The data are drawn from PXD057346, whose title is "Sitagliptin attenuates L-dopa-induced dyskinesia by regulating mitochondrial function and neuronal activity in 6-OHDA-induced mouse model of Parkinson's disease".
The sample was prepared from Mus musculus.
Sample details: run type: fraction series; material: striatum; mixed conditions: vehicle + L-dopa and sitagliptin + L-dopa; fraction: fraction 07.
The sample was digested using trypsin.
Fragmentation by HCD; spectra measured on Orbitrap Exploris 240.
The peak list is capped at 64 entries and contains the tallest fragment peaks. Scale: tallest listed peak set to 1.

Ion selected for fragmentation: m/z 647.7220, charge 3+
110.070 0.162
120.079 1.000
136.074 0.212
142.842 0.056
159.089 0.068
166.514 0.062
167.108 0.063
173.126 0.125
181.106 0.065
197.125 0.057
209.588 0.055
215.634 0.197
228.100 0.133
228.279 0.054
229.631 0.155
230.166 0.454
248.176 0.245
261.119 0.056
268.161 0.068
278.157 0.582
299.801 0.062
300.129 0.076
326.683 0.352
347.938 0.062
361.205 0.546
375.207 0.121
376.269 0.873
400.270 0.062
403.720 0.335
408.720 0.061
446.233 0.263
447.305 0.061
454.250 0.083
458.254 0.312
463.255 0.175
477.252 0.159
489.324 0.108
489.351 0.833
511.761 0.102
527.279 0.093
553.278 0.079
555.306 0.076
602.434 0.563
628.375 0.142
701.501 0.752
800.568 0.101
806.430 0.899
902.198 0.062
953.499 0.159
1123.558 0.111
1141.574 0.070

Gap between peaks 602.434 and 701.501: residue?
The spacing of 99.067 matches valine (V), whose residue mass is 99.068.

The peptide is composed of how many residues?
Residues: 14.

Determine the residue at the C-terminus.
Lysine, K.

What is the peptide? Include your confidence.
(tmt)-MPPPPGFSTVVLLK(tmt) - 0.90

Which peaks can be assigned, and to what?
120.079 (imm F), 806.430 (b6), 376.269 (y1), 489.351 (y2), 701.501 (y4), 602.434 (y3), 361.205 (b1), 230.166 (whole tag), 458.254 (b2), 446.233 (int PPPPG), 953.499 (b7), 1123.558 (b9-H2O), 800.568 (y5), 555.306 (b3), 1141.574 (b9)